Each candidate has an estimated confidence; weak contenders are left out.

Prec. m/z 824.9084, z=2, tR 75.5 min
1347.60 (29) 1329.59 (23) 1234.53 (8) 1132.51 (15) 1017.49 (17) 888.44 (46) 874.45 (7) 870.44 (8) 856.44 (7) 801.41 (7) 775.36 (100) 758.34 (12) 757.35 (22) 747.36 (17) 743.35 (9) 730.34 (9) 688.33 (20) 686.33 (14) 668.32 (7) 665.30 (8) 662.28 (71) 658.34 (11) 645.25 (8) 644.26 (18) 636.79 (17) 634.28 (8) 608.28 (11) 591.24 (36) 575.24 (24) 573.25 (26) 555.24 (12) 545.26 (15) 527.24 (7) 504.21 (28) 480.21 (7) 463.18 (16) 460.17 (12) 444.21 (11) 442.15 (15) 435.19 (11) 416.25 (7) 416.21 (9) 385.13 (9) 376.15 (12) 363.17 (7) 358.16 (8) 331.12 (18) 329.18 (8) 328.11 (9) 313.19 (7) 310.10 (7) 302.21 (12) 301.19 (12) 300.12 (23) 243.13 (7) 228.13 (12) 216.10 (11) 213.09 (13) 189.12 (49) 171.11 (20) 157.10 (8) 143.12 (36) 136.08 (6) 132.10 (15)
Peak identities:
  132.10 y1+
  189.12 y2+
  302.21 y3+
  416.25 y5+
  874.45 y9+
  300.12 b3+
  463.18 b4+
  591.24 b5+
  662.28 b6+
  775.36 b7+
  888.44 b8+
  1017.49 b9+
  1132.51 b10+
  1347.60 b13+
  171.11 y2-H2O+
  743.35 y8-H2O+
  856.44 y9-H2O+
  644.26 b6-H2O+
  645.25 b6-NH3+
  757.35 b7-H2O+
  758.34 b7-NH3+
  870.44 b8-H2O+
  1329.59 b13-H2O+
  157.10 a2+
  435.19 a4+
  634.28 a6+
  747.36 a7+
  213.09 int(PD)
  216.10 int(TGG)
  228.13 int(GGI)
  243.13 int(IE)
  313.19 int(QAI)
  329.18 int(TGGI)
  331.12 int(DTGG)
  358.16 int(IED)
  363.17 int(YQA)
  376.15 int(PDY)
  504.21 int(PDYQ)
  575.24 int(PDYQA)
  688.33 int(PDYQAI)
  136.08 imm(Y)
Peptide matches:
1. SPDYQAIIEDTGGIGL (0.99)
Mods: none | Molecular formula: C72H113N17O27 | Calculated monoisotopic mass: 1647.7992 Da | Peptide ends: one end was not made by the enzyme

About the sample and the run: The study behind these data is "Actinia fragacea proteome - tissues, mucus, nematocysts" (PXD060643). organism=Actinia fragacea. Cleavage enzyme: trypsin. MS instrument: Q Exactive HF.